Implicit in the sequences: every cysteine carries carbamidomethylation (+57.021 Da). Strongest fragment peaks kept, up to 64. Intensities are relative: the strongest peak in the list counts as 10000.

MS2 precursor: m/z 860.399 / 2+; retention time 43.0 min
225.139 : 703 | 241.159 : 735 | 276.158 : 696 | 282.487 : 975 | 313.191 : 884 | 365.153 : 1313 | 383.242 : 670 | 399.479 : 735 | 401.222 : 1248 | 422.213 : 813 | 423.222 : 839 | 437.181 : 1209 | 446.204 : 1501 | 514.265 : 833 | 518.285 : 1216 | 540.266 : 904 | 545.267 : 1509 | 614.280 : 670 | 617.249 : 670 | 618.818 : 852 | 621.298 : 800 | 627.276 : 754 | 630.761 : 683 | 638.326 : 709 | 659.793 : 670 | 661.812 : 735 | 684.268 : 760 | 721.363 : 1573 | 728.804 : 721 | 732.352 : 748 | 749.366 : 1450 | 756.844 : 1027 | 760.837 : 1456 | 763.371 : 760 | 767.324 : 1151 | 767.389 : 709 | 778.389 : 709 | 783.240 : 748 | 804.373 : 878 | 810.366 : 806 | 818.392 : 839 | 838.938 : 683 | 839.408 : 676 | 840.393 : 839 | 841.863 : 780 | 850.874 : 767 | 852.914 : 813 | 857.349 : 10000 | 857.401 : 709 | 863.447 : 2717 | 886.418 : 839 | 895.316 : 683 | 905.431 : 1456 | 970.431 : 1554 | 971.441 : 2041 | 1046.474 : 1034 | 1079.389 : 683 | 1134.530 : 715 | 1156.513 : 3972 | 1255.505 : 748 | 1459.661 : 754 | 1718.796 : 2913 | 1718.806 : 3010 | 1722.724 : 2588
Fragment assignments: nothing assigned
Suggested sequence: not identified
Observed mass: 1718.783 Da

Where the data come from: The sample was sourced from Arabidopsis thaliana. Experimental condition: material: flower buds; treatment: pull-down with RFP-Trap; extract: formaldehyde cross-linked RFP-Trap immunoprecipitate. Protease for the digest: trypsin. Recorded on timsTOF Pro 2.